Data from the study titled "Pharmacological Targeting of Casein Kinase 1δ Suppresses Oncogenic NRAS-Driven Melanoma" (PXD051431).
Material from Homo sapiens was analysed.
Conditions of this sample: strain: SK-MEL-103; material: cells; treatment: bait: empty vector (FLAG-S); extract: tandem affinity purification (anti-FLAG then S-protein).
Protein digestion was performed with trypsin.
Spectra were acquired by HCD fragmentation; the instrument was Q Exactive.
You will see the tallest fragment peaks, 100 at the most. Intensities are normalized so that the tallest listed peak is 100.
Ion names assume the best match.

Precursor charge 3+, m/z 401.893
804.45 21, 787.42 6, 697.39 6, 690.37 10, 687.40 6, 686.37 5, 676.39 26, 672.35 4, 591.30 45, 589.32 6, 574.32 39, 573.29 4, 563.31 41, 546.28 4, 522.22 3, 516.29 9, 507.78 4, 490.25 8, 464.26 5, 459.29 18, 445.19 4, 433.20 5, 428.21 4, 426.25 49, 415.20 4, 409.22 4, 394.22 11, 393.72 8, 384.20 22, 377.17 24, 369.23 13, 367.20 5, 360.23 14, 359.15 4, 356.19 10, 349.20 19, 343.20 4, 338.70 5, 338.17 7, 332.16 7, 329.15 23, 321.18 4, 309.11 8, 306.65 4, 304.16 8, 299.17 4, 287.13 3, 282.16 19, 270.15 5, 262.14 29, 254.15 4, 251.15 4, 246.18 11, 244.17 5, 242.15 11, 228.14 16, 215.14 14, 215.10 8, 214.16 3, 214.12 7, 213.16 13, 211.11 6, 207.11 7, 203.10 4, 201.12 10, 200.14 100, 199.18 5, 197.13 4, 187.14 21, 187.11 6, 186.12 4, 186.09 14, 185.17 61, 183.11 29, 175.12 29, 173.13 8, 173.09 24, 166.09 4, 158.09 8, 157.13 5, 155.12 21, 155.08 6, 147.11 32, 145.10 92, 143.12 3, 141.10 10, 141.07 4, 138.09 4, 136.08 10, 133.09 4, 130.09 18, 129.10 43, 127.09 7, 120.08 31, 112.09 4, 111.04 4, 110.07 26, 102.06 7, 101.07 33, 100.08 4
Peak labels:
- 175.12: y1
- 369.23: y3
- 426.25: y4
- 563.31: y5
- 282.16: y5 2+
- 676.39: y6
- 338.70: y6 2+
- 804.45: y7
- 516.29: y9 2+
- 173.09: b2
- 287.13: b3
- 158.09: y1-NH3
- 409.22: y4-NH3
- 546.28: y5-NH3
- 787.42: y7-NH3
- 394.22: y7-NH3 2+
- 507.78: y9-NH3 2+
- 155.08: b2-H2O
- 145.10: a2
- 299.17: internal ANI
- 356.19: internal NIQ
- 101.07: Imm-Q
- 110.07: Imm-H
- 112.09: Imm-R-NH3
Peptide call: TANIQLHGPPR - secure
PTMs: none
Molecular formula: C52H86N18O15
Explained intensity: 32%
Bonds covered: 8 of 10
Protein match: Basigin (BSG, P35613)
Residues: 212-222
Taxon: Homo sapiens
Neutral mass: 1202.657 Da
Order not fixed by the main ion series: T1-A2